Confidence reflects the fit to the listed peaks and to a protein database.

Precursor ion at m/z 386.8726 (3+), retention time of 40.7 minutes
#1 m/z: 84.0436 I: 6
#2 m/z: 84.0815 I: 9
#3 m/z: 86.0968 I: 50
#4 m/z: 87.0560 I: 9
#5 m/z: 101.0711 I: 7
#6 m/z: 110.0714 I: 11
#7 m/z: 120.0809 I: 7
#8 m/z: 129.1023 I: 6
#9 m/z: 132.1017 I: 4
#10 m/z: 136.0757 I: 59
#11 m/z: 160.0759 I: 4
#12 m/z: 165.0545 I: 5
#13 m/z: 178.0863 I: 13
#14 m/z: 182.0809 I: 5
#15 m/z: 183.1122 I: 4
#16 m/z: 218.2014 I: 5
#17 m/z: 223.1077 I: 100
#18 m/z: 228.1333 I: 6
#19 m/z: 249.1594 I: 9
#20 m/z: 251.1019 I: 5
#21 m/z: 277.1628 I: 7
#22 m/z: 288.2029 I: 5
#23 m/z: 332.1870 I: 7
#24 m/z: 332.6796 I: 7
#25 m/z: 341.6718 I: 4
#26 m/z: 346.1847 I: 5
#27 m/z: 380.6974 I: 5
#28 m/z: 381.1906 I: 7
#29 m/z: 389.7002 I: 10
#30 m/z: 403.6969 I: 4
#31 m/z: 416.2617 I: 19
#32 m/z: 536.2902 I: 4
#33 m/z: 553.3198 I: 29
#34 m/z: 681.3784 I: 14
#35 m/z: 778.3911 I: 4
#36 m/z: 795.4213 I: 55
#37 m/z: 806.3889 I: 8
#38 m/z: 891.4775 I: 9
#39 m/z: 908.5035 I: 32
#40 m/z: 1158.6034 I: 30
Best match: SYLNQHQRI (confidence 99%)
PTMs: none
Chemical formula: C50H79N17O15
Theoretical neutral mass: 1157.5942 Da
Mass error: +1.6 ppm
Explained intensity: 82%
Backbone bonds with an ion: 8 of 8
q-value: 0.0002
From protein: Zinc finger protein 527 (ZNF527, Q8NB42)
Position in protein: 539-547
Taxon: Homo sapiens
Precursor neutral mass: 1157.596 Da
Residues the ladder does not order: none
Fragment ions: y1 132.10, y2 288.20, y3 416.26, y4 553.32, y4++ 277.16, y5 681.38, y6 795.42, y7 908.50, y8++ 536.29, b2 251.10, y5-NH3++ 332.68, y6-NH3 778.39, y6-NH3++ 389.70, y7-NH3 891.48, a2 223.11, precursor 1158.60, int(LN) 228.13, Q-NH3 immonium 84.04, L/I immonium 86.10, N immonium 87.06, Q immonium 101.07, H immonium 110.07, Y immonium 136.08

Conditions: The analysed material came from Homo sapiens. Experimental condition: extract: MHC class I immunoprecipitated peptides. Peptides analyzed as is, no protease digest. Spectrometer: orbitrap.